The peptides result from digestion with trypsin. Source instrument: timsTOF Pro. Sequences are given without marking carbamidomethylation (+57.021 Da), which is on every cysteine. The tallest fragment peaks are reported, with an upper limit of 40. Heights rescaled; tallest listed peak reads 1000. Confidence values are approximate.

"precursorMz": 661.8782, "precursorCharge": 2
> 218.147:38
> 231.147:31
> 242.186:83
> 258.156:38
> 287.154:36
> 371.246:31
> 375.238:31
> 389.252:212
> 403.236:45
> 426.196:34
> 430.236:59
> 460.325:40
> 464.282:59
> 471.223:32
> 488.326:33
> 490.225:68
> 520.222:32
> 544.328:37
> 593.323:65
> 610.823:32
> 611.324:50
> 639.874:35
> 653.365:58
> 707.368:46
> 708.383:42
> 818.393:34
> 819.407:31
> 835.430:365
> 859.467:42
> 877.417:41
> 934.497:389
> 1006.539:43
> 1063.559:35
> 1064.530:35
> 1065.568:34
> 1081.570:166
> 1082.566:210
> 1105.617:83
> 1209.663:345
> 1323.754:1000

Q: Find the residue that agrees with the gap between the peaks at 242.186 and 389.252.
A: The gap amounts to 147.066; the matching residue is phenylalanine (F) at residue mass 147.068.

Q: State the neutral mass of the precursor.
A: Multiplying (m/z − 1.00728) by 2 gives a neutral mass of 1321.742 Da.

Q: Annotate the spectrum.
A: 218.15 y2, 242.19 b2, 371.25 b3-H2O, 375.24 int(KFV), 389.25 b3, 430.24 b7²⁺, 460.33 a4, 464.28 y4, 471.22 int(VQNE), 488.33 b4, 593.32 y5, 653.37 parent-NH3²⁺, 707.37 y6, 818.39 y7-NH3, 835.43 y7, 859.47 b7, 934.50 y8, 1006.54 b8, 1063.56 y9-H2O, 1064.53 y9-NH3, 1081.57 y9, 1082.57 y9 iso1, 1105.62 b9, 1209.66 y10

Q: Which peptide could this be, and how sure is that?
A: LKFVQNEFVAK
Confidence: 0.99
Runners-up: -

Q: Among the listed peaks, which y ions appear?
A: y2, y4, y5, y6, y7, y8, y9 and y10.

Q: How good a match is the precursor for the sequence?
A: The mass error is +1.8 ppm, as the calculated m/z is 661.8770.

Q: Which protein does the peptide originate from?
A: Large ribosomal subunit protein bL19 (rplS, A5FHV5), residues 5 to 15.